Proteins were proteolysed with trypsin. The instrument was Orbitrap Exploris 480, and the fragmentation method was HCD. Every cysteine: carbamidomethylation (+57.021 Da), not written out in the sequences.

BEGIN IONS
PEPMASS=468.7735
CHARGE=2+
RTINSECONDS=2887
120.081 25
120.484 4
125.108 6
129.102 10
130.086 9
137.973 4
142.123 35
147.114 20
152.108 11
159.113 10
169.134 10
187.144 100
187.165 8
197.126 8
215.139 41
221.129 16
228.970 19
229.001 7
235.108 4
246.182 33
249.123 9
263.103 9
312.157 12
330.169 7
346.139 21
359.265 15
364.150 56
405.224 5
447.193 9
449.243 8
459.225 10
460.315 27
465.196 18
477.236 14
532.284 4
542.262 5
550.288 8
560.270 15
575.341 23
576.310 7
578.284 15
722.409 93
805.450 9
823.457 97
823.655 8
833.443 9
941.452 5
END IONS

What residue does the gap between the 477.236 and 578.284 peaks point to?
A residue mass of 101.048, that of threonine (T), matches the observed gap of 101.048.

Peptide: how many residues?
8 residues.

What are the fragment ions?
immonium F (120.081); y1-H2O (129.102); y1-NH3 (130.086); y1 (147.114); a2 (187.144); b2-H2O (197.126); b2 (215.139); int(TF-CO) (221.129); int(FD-CO) (235.108); y2 (246.182); int(TF) (249.123); int(FD) (263.103); int(DTL-H2O) (312.157); int(DTL) (330.169); int(TFD-H2O) (346.139); y3 (359.265); int(TFD) (364.150); a4 (449.243); b4-H2O (459.225); y4 (460.315); int(TFDT) (465.196); b4 (477.236); a5 (550.288); b5-H2O (560.270); y5 (575.341); b5 (578.284); y6 (722.409); y7-H2O (805.450); y7 (823.457)

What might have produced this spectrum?
ITFDTLVK
ID confidence: very high
Also possible: none in contention

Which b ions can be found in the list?
b2, b4 and b5.